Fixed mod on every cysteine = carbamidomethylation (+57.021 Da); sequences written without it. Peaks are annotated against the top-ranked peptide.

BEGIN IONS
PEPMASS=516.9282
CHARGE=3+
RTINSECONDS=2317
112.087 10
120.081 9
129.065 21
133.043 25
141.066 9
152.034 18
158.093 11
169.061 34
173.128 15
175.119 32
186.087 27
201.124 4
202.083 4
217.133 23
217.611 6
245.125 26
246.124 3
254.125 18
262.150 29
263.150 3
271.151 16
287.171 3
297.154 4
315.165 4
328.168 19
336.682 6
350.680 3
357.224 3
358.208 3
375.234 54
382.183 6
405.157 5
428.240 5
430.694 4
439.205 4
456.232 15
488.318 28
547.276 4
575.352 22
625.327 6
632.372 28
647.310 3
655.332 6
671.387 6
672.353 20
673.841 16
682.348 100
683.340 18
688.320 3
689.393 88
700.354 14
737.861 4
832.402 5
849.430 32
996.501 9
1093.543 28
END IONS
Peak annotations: R-NH3 immonium at 112.09, F immonium at 120.08, C(cam) immonium at 133.04, a2 at 158.09, b2-NH3 at 169.06, SL-CO internal at 173.13, y1 at 175.12, b2 at 186.09, SL internal at 201.12, GGS internal at 202.08, y2-NH3 at 245.13, y2 at 262.15, NR internal at 271.15, GGSL internal at 315.17, b6++ at 350.68, y3-H2O at 357.22, y3-NH3 at 358.21, y3 at 375.23, PFC internal at 405.16, a4 at 428.24, b7++ at 430.69, b4-NH3 at 439.21, b4 at 456.23, y4 at 488.32, y10++ at 547.28, y5 at 575.35, y11++ at 625.33, y6 at 632.37, y7-H2O at 671.39, a6 at 672.35, y12-NH3++ at 673.84, y12++ at 682.35, y7 at 689.39, b6 at 700.35, y13-NH3++ at 737.86, y8-NH3 at 832.40, y8 at 849.43, y9 at 996.50, y10 at 1093.54
Matches:
  GQNRPFCGGSLISR - 99%
PTMs: only the fixed ones
Error: +0.0 ppm
Intensity explained: 82%
Cleavages seen: 12 of 13
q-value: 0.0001
From protein: Uncharacterized protein (DPMN_121836, A0A9D4GNJ1)
Protein positions: 202-215
Precursor neutral mass: 1547.763 Da
Order not shown by the fragments: G1-Q2

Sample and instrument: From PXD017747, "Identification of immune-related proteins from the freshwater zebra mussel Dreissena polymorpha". The sample analysed here came from Dreissena polymorpha. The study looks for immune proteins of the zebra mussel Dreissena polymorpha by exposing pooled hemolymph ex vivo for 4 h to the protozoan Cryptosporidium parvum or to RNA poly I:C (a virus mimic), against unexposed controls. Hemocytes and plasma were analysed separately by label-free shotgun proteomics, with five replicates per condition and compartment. Enzyme: trypsin. Data acquired on Q Exactive HF.